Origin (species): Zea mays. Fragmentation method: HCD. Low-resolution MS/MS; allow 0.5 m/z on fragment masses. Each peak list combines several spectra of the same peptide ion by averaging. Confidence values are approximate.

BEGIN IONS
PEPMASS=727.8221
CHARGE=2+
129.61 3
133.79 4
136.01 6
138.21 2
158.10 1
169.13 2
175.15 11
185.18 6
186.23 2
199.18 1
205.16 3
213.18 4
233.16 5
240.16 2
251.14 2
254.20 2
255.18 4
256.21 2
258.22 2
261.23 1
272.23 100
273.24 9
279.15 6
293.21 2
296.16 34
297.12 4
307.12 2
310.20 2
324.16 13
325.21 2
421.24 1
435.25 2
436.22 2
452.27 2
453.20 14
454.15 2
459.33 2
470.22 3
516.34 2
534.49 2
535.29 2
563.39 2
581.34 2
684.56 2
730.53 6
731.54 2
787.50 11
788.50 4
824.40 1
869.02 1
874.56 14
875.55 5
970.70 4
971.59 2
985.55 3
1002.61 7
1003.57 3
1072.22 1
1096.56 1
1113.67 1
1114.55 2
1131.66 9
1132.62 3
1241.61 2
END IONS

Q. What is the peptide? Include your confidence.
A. C[+57.0215]YEQSGPVFDPR
Confidence in the match: 99%
Runners-up: nothing close

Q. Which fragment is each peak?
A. {"y1 +R": 175.15, "y2 +P": 272.23, "y4 +FD": 534.49, "y6 +PV": 730.53, "y7 +G": 787.50, "y8 +S": 874.56, "y9 +Q": 1002.61, "y10 +E": 1131.66, "b2 +C[+57.0215]Y": 324.16, "b3 +E": 453.20, "b4 +Q": 581.34, "y2-H2O": 254.20, "y2-NH3": 255.18, "y9-NH3": 985.55, "a2": 296.16, "immonium Y": 136.01, "b3 M+1": 454.15, "y6 M+1": 731.54, "y7 M+1": 788.50, "y8 M+1": 875.55, "y9 M+1": 1003.57, "y10 M+1": 1132.62}

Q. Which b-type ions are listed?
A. b2, b3 and b4.

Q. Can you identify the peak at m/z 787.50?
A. The peak at m/z 787.50 is y7: the last 7 residues (GPVFDPR), charge 1+.

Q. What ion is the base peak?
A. m/z 272.23 = y2; the last 2 residues (PR), charge 1+.